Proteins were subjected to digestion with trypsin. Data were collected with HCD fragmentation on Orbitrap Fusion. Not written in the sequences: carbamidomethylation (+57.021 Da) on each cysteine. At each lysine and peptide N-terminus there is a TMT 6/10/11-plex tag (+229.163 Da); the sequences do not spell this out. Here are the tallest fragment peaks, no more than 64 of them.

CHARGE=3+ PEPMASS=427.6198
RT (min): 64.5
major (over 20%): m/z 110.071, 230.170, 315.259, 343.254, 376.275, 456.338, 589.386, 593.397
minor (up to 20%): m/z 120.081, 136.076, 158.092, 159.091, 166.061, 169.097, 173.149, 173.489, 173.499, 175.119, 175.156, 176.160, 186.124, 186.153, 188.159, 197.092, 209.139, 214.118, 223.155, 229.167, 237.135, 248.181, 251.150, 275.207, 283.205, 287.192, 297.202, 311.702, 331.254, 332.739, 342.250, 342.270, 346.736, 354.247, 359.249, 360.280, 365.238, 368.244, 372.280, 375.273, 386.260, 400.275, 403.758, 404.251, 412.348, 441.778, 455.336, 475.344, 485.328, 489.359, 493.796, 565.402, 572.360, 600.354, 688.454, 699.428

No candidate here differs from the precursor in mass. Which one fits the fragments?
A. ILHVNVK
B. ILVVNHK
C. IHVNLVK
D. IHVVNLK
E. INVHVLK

Option A.

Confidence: confident, 99%
Peak identities:
y1	376.275
y2	475.344
y3	589.386
y4	688.454
b1	343.254
b2	456.338
b3	593.397
b3(2+)	297.202
b4(2+)	346.736
b5(2+)	403.758
y1-NH3	359.249
y3-NH3	572.360
a1	315.259
a3	565.402
int. VN-CO	186.124
int. HV-CO	209.139
int. VN	214.118
int. LH-CO	223.155
int. HV	237.135
int. LH	251.150
imm(H)	110.071
intact tag	230.170